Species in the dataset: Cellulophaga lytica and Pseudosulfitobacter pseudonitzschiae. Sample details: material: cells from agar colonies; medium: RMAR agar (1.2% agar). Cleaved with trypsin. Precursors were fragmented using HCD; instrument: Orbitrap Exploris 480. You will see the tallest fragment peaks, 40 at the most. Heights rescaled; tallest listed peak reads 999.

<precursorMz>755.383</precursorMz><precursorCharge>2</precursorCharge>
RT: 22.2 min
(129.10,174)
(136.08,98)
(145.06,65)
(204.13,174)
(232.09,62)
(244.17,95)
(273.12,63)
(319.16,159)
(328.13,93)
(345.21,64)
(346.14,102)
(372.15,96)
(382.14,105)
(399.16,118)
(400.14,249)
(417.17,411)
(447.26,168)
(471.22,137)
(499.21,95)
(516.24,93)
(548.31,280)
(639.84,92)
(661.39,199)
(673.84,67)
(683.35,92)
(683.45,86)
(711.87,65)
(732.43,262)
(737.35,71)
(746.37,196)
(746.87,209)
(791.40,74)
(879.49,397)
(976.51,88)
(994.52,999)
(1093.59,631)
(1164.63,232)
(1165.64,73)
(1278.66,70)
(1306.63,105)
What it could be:
1. SGSNAVDFALTKDGK (high)
Modifications: none | Formula: C64H104N18O24 | Share of listed intensity explained: 84% | Cleavages seen: 13 of 14 | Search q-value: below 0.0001 | From protein: Ribonuclease, Rne/Rng family (Celly_1029, F0RE96) | Observed mass: 1508.751 Da | Residues whose order the peaks leave open: G14-K15
Identified fragments:
(129.10,174) [y1-H2O]
(136.08,98) [?]
(145.06,65) [b2]
(204.13,174) [y2]
(232.09,62) [b3]
(244.17,95) [?]
(273.12,63) [int. SNA]
(319.16,159) [y3]
(328.13,93) [b4-H2O]
(345.21,64) [?]
(346.14,102) [b4]
(372.15,96) [?]
(382.14,105) [?]
(399.16,118) [b5-H2O]
(400.14,249) [b5-NH3]
(417.17,411) [b5]
(447.26,168) [y4]
(471.22,137) [?]
(499.21,95) [b6-NH3]
(516.24,93) [b6]
(548.31,280) [y5]
(639.84,92) [y12²⁺]
(661.39,199) [y6]
(673.84,67) [?]
(683.35,92) [?]
(683.45,86) [?]
(711.87,65) [y14²⁺]
(732.43,262) [y7]
(737.35,71) [?]
(746.37,196) [parent-H2O²⁺]
(746.87,209) [parent-NH3²⁺]
(791.40,74) [?]
(879.49,397) [y8]
(976.51,88) [y9-H2O]
(994.52,999) [y9]
(1093.59,631) [y10]
(1164.63,232) [y11]
(1165.64,73) [?]
(1278.66,70) [?]
(1306.63,105) [b13]